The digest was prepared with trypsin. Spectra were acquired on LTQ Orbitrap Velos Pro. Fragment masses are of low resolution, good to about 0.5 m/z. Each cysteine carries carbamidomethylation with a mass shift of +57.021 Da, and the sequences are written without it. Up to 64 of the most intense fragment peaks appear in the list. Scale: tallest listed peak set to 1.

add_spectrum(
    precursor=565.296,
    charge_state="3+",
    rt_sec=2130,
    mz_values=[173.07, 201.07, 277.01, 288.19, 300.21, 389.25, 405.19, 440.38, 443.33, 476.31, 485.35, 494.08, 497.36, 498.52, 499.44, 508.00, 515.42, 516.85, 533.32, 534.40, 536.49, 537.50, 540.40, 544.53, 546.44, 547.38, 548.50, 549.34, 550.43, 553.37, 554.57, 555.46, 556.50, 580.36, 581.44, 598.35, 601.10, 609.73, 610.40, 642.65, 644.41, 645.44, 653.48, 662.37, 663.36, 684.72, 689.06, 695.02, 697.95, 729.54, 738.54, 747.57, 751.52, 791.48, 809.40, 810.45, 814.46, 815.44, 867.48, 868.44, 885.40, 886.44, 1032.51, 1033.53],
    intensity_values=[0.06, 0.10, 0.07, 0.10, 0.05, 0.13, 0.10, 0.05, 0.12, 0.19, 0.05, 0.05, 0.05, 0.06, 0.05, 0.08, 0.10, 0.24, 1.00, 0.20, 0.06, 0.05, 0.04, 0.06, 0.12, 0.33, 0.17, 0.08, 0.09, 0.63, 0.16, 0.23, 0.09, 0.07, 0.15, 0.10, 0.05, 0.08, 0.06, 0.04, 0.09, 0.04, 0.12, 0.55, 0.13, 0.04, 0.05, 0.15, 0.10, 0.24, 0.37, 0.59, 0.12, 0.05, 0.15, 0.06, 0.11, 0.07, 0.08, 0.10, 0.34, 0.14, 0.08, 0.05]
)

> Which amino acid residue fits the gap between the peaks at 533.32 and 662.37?
The residue mass of glutamate (E) is 129.04, which matches the gap of 129.05.

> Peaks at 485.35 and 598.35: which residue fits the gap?
Measured gap 113.00 versus residue mass 113.08: a match to leucine or isoleucine (L/I).

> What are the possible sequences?
TVVANLTDAFEGSTIR 99%

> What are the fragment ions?
  533.32 y5
  747.57 y14++
  662.37 y6
  738.54 y14-H2O++
  885.40 b9
  516.85 b10++
  534.40 y5 isotope
  476.31 y4
  581.44 b11++ or b6-NH3
  695.02 b14-H2O++
  809.40 y7
  886.44 b9 isotope
  663.36 y6 isotope
  389.25 y3
  653.48 b13++ or y12-H2O++
  751.52 b15-H2O++
  443.33 b9++
  814.46 b8
  598.35 b6
  201.07 b2
  288.19 y2
  405.19 y7++
  697.95 y13++
  868.44 b9-NH3
  644.41 b13-H2O++ or y6-H2O
  867.48 b9-H2O
  1032.51 b10
  609.73 b12++
  815.44 b8 isotope
  580.36 b6-H2O
  173.07 a2
  810.45 y7 isotope
  498.52 y9++
  791.48 y7-H2O
  300.21 b3
  485.35 b5
  1033.53 b10 isotope

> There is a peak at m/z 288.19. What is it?
Identity of m/z 288.19: y2 - the last 2 residues (IR), charge 1+.

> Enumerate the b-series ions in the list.
b2, b3, b5, b6, b8, b9, b10 and b12.